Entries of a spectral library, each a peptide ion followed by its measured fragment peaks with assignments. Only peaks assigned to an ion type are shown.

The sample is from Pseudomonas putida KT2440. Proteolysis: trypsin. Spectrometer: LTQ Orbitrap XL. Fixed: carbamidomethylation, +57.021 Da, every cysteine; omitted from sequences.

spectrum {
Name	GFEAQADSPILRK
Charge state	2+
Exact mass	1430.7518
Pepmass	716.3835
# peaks
129.102(40) y1-H2O
147.113(12) y1
177.102(73) a2
205.097(100) b2
334.138(44) b3
713.464(65) y6
828.491(29) y7
899.532(84) y8
1027.581(42) y9
1098.621(11) y10
}
Estimated probability: 99%

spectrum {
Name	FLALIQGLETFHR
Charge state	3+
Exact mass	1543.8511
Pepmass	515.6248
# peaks
120.081(100) imm F
157.133(4) int(LA-CO)
175.119(5) y1
185.128(8) int(LA)
233.165(26) a2
242.150(2) int(IQ)
261.160(7) b2
298.211(1) int(LAL)
300.155(4) int(GLE)
332.195(2) b3
485.249(2) y8-H2O²⁺
485.744(7) y8-NH3²⁺
560.294(3) y4
689.330(4) y5
859.441(16) y7
970.479(1) y8-NH3
987.502(8) y8
}
Estimated probability: 99%

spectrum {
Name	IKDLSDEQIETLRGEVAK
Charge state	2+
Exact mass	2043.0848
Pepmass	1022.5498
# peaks
357.211(23) b3
672.355(52) b6
844.444(41) y15²⁺
873.514(22) y8
901.962(73) y16²⁺
913.980(21) b16²⁺
949.502(24) b17²⁺
1002.554(26) y9
1013.548(68) p-H2O²⁺
1014.045(100) p-NH3²⁺
1115.643(22) y10
1243.683(10) y11
1372.735(64) y12
1487.757(20) y13
1574.798(57) y14
1802.899(11) y16
}
Estimated probability: 98%

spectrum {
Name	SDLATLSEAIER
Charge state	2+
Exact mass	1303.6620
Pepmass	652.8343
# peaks
175.118(37) y1
203.066(7) b2
316.149(70) b3
617.322(6) y5
704.356(91) y6
817.439(51) y7
918.484(100) y8
989.529(37) y9
}
Estimated probability: 90%

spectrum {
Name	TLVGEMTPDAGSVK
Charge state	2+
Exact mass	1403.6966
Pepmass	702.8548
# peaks
129.102(20) y1-H2O
147.112(2) y1
187.144(99) a2
215.138(100) b2
286.138(9) int(VGE)
314.208(4) b3
461.272(13) y5
673.351(45) y7
774.396(28) y8
905.436(24) y9
1091.501(61) y11
1190.572(25) y12
}
Estimated probability: 99%